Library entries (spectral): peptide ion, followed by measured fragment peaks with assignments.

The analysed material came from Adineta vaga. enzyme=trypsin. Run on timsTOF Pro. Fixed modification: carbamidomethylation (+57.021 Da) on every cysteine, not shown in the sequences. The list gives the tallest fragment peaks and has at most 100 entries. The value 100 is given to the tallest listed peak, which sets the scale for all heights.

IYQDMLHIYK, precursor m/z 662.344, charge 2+
1047.531=100 = y8;
919.472=98 = y7;
560.320=83 = y4;
515.758=72 = y8-NH3^2+;
788.337=61;
1030.508=54 = y8-NH3;
605.801=47 = y9^2+;
738.363=47;
901.429=44 = b7;
1210.589=43 = y9;
629.369=43;
804.444=43 = y6;
625.278=41;
721.337=34;
497.218=33 = int DMLH;
673.402=31 = y5;
610.303=31;
608.251=31;
249.161=25 = a2;
1116.581=24;
423.258=22 = y3;
310.177=22 = y2;
588.289=22;
524.269=21 = y8^2+;
651.282=20 = b5;
607.268=18;
515.262=18 = y8-H2O^2+;
364.236=18 = int LHI;
1029.528=17 = y8-H2O;
728.340=17;
873.426=17 = a7;
930.539=17;
760.342=16;
414.211=15;
251.150=15 = int LH;
597.286=14 = y9-NH3^2+;
589.283=13;
588.269=12;
451.718=12;
624.287=12;
407.151=12;
720.354=12;
710.367=12;
829.476=11;
538.197=11 = int YQDM;
382.193=11 = int MLH;
580.261=10;
745.368=10;
260.147=10;
1211.615=10;
588.781=10;
764.367=10 = b6;
1213.595=9;
629.341=9;
919.447=9;
375.133=9 = int QDM;
1116.609=9;
292.130=9 = int YQ;
773.363=8;
656.345=8;
1211.567=8;
1178.570=8;
277.152=8 = b2;
496.275=8;
499.214=8;
407.162=8;
1015.514=7;
494.262=7;
409.158=7;
623.290=7 = a5;
1037.489=7;
274.176=7;
244.098=7;
360.160=7 = int DML;
403.232=7;
224.157=6;
469.210=6;
923.485=6;
1066.521=6;
618.846=6;
1040.482=6;
495.286=6;
524.764=6;
855.413=6;
857.401=6;
1032.527=6;
378.153=6;
382.176=6;
495.273=6 = int MLHI;
375.172=6;
606.258=6;
969.516=6;
462.193=6;
584.243=6;
234.164=6;
358.108=6;
488.209=5;
583.304=5;
546.770=5;
635.258=5
Confidence in the match: very high, 99%

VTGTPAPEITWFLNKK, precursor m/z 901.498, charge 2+
722.904=100 = y12^2+ isotope;
722.405=95 = y12^2+;
359.194=80 = b4;
638.361=75 = y10^2+;
903.475=68;
892.492=53 = prec-H2O^2+;
1443.789=43 = y12;
649.401=41 = y5;
527.281=35 = b6;
1276.694=31;
773.930=30;
936.531=29 = y7;
509.275=27 = b6-H2O;
801.436=27 = y14^2+;
428.213=25;
331.201=24 = a4;
772.931=23 = y13^2+;
341.181=23 = b4-H2O;
1275.705=22 = y10;
852.459=22;
389.250=18 = y3;
674.387=15;
713.903=15;
795.393=15;
502.332=14 = y4;
835.488=14 = y6;
673.877=14 = y11^2+;
1049.624=13 = y8;
729.397=13;
1272.710=13;
893.009=13;
722.381=12;
842.953=12 = y15-H2O^2+;
939.512=12;
853.478=11;
737.956=11;
826.425=11;
754.389=11;
748.408=10;
856.959=10;
508.273=10 = int PAPEI;
480.250=10;
240.134=10 = b3-H2O;
638.325=10;
323.171=9;
1275.732=9;
558.792=9;
607.344=9;
894.053=9;
438.233=9 = b5-H2O;
638.345=9;
641.826=8;
314.170=8;
723.345=8;
883.992=8;
738.404=8;
286.142=8;
310.141=8;
410.208=8;
340.195=8;
395.194=8 = int PAPE;
457.274=8;
1259.694=8;
1319.674=8;
724.434=8;
426.224=8;
892.521=8;
423.225=7;
638.891=7;
830.921=7;
260.124=7 = int TGT;
630.850=7;
637.352=7;
631.340=7;
650.418=7;
713.884=7 = y12-NH3^2+;
678.872=7;
866.463=7 = b9;
1055.554=7;
215.140=7 = int IT;
229.155=7;
528.297=7;
431.232=7;
851.963=7 = y15^2+;
1257.690=7 = y10-H2O;
1277.746=7;
227.108=7;
883.965=7;
456.248=7 = b5;
636.346=7;
866.421=7;
384.232=7;
662.388=7;
756.287=6;
600.313=6;
1348.761=6;
426.237=6;
620.303=6;
632.377=6 = y5-NH3;
466.197=6
Confidence in the match: very high, 99%